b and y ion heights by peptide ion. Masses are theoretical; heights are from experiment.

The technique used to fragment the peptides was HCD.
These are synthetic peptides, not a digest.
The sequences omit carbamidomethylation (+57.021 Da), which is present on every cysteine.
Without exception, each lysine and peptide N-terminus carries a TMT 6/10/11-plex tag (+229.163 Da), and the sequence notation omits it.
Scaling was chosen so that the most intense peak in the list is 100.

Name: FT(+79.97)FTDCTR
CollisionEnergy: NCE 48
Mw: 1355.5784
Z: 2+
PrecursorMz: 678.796
x: [175.119,276.167,377.239,436.197,551.224,652.272,799.340]
relInt: [100,17,47,100,8,6,5]
assignment: ["y1","y2","b1","y3","y4","y5","y6"]

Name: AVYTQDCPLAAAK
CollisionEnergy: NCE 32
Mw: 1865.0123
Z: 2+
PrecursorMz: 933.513
x: [301.207,376.276,400.276,447.313,518.350,563.339,589.387,664.387,702.471,792.445,799.524,907.472,959.555,1067.503,1074.582,1164.556,1202.640,1277.640,1303.688,1348.677,1419.714,1466.751,1490.751,1565.819]
relInt: [80,68,100,60,65,66,48,33,7,23,73,89,68,42,25,4,16,18,26,20,15,26,9,10]
assignment: ["b1","y1","b2","y2","y3","b3","y4","b4","y5","b5","y6","b6","y7","b7","y8","b8","y9","b9","y10","b10","b11","y11","b12","y12"]

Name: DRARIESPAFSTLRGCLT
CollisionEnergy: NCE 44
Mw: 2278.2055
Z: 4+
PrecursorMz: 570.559
x: [120.066,233.150,243.484,251.153,281.178,286.671,324.193,345.197,353.203,364.722,385.554,409.233,421.264,485.785,501.298,520.949,529.301,572.335,577.828,606.303,610.678,613.346,629.685,683.028,686.880,719.387,730.396,776.395,820.435,837.462,907.467,1054.535]
relInt: [86,7,21,13,6,5,68,79,45,29,45,35,11,83,6,4,37,19,61,19,18,100,12,7,15,28,10,11,41,13,54,10]
assignment: ["y1","y2","b4+++","b2++","b5+++","b3++","b6+++","b1","b7+++","b4++","b8+++","b9+++","b5++","b6++","b2","b12+++","b7++","b3","b8++","y5","b14+++","b9++","b15+++","b16+++","b10++","y6","b11++","y14++","y7","b13++","y8","y9"]

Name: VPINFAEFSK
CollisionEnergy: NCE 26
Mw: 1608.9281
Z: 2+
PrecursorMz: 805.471
x: [329.239,376.276,463.308,539.375,610.376,641.356,739.419,800.487,810.456,871.524,957.524,1000.567,1071.567,1147.635,1184.651,1234.667,1281.704]
relInt: [100,5,6,3,9,19,4,4,6,1,4,4,5,2,1,1,81]
assignment: ["b1","y1","y2","b3","y3","y9++","y4","b5","y5","b6","y6","b7","y7","b8","y8","b9","y9"]

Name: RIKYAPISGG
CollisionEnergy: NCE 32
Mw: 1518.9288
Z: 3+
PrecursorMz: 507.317
x: [133.061,220.093,430.230,510.342,545.860,594.387,650.929,694.445,722.956,1090.714]
relInt: [47,45,10,15,64,61,100,50,6,6]
assignment: ["y2","y3","y5","b4++","b5++","b6++","b7++","b8++","b9++","b5"]

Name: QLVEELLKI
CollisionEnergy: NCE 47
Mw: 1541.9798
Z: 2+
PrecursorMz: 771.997
x: [358.229,471.313,489.360,570.381,602.444,699.424,828.466,844.570,941.551,973.613,1054.635,1072.682]
relInt: [100,52,24,25,13,27,33,2,11,3,3,3]
assignment: ["b1","b2","y2","b3","y3","b4","b5","y5","b6","y6","b7","y7"]

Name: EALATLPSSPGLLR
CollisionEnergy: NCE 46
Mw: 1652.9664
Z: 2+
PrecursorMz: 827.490
x: [175.119,288.203,359.213,365.216,401.287,430.250,458.309,543.334,555.361,614.371,642.393,715.419,729.425,826.478,828.503,939.562,1040.610,1111.647]
relInt: [56,6,100,1,2,85,2,52,14,44,4,27,2,8,8,2,1,1]
assignment: ["y1","y2","b1","y7++","y3","b2","y4","b3","y5","b4","y6","b5","y7","y8","b6","y9","y10","y11"]